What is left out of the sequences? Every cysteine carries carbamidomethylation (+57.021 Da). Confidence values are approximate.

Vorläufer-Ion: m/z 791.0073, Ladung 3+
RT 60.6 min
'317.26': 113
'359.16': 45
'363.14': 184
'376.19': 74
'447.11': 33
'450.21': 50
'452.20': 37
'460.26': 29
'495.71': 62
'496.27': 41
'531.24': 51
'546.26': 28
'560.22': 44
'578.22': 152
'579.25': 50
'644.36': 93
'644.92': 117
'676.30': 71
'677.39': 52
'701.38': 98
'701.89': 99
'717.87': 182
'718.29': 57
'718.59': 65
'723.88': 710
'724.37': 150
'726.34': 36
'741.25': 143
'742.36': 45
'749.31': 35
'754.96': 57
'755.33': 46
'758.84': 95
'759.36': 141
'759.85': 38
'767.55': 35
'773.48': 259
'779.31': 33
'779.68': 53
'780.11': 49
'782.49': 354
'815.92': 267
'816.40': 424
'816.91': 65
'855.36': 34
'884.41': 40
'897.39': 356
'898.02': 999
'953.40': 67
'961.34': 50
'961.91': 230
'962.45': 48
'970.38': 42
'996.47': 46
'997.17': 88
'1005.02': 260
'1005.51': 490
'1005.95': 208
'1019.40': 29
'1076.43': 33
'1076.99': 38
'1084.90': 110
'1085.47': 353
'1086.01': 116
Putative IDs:
1) AMCSQYNDNPEAASRPFDAAR, near certain
Modifications: only the fixed ones
Molecular formula: C97H147N31O35S2
Monoisotopic mass: 2370.0117 Da
Mass error: -4.9 ppm
Backbone bonds with an ion: 11 of 20
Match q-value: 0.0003
Protein: 3-oxoacyl-[acyl-carrier-protein] synthase (AB1Y20_011575, A0AB34IGA7)
Protein positions: 244-264
Organism: Prymnesium parvum
Order not shown by the fragments: A1-M2, P10-E11, A12-R15, P16-D18, A19-R21
Assigned peaks: y3 at 317.26 | b3 at 363.14 | b4 at 450.21 | y10^2 at 531.24 | b5-H2O at 560.22 | b5 at 578.22 | y12^2 at 644.36 | y6 at 676.30 | y13^2 at 701.38 | b13-H2O^2 or y19-H2O^3 at 717.87 | y19^3 at 723.88 | b6 at 741.25 | b6 iso1 at 742.36 | y14^2 at 758.84 | y15^2 at 815.92 | b7 at 855.36 | y18^2 at 1005.02 | y19^2 at 1085.47

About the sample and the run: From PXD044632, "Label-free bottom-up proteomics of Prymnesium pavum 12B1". Sample: Prymnesium parvum. Experimental condition: strain: 12B1; material: lyophilized cell pellet; extract: tryptic peptides (urea/SDS lysate). Protein cleavage by trypsin. Setup: Orbitrap Fusion, CID. Fragment tolerance: 0.5 m/z.